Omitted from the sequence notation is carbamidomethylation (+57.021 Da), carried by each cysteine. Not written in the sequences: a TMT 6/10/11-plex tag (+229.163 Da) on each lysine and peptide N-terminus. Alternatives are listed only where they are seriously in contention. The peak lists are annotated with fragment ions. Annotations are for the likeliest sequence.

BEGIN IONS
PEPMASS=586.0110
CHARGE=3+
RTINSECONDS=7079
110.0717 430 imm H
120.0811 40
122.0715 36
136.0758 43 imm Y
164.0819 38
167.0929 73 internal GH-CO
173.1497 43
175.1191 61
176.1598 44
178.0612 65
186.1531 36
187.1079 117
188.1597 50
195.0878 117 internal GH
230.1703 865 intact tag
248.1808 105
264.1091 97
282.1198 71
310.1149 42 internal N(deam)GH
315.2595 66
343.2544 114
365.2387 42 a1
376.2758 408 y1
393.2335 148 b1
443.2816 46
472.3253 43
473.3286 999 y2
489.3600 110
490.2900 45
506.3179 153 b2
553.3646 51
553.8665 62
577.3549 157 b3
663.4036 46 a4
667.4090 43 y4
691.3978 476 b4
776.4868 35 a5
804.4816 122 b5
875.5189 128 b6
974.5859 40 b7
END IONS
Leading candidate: YLANLAVN(deam)GHPK, probability 99%
Monoisotopic mass: 1755.0085 Da
Error: +1.5 ppm
Matched intensity: 77%
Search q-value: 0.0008
Order taken from the database: G9-H10

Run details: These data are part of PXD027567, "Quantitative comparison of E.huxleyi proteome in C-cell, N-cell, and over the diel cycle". This one is from Emiliania huxleyi. The proteins underwent trypsin digestion. Fragmentation was carried out by HCD, with Q Exactive HF as the instrument.